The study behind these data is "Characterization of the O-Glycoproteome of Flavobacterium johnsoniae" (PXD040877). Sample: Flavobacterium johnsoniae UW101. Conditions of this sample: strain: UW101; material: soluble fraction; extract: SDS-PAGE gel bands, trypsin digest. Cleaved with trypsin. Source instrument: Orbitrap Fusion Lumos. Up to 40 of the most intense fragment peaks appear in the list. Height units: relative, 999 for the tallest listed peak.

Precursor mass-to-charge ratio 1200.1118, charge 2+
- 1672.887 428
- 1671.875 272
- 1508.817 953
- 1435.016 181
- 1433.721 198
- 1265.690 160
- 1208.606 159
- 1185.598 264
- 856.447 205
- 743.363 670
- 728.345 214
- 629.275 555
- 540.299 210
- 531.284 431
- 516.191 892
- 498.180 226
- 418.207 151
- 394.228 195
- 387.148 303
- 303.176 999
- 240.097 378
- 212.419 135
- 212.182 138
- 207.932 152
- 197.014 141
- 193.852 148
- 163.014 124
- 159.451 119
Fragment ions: 240.097: b2-H2O, 303.176: y2, 387.148: b3, 418.207: y3, 498.180: b4-H2O, 516.191: b4, 531.284: y4, 540.299: int PLLSE, 629.275: b5, 728.345: b6, 743.363: y6, 856.447: y7, 1185.598: y10, 1508.817: y13, 1671.875: y14, 1672.887: y14 isotope
Peptide: [Acetyl]-NTEELVYPLLSEIIPDLDQR
Probability: 0.90
PTMs: acetylation on the N-terminus
Chemical formula: C107H171N25O37
Calculated monoisotopic mass: 2398.2268 Da
Mass error: -7.4 ppm
Intensity explained: 79%
Bond coverage: 11 of 19
Protein: Heme oxygenase (Fjoh_3937, A5FCX1)
Measured neutral mass: 2398.209 Da